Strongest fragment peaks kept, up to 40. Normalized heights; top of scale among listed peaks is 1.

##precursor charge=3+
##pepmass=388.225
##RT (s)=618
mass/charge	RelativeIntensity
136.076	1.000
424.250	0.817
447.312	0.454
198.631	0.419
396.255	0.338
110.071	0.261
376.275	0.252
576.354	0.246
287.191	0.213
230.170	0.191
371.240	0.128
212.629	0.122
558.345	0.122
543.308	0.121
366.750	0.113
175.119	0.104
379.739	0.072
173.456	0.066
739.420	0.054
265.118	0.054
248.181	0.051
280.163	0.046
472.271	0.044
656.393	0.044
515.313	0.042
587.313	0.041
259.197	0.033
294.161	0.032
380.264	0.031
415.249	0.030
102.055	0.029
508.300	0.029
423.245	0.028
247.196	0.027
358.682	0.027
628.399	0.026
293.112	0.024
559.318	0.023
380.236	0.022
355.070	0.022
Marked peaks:
376.28	y(1)
447.31	y(2)
415.25	b(2)
230.17	intact tag
ID: (+229.16)-QGM(+15.99)GPAK(+229.16) - very likely, 90%
Formula: C44[13C]8H89N11[15N]2O14S
Explained intensity: 16%
Source protein: Dynein axonemal heavy chain 10 (DNAH10, Q8IVF4)
Protein's organism: Homo sapiens

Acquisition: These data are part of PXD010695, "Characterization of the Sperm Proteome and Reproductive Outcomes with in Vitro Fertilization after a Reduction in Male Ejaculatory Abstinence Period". This sample is of Homo sapiens origin. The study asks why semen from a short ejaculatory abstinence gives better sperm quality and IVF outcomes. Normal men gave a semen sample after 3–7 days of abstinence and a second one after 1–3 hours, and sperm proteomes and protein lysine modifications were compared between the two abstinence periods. Peptides were produced with trypsin as the protease. Acquisition details: instrument Orbitrap Fusion, fragmentation HCD.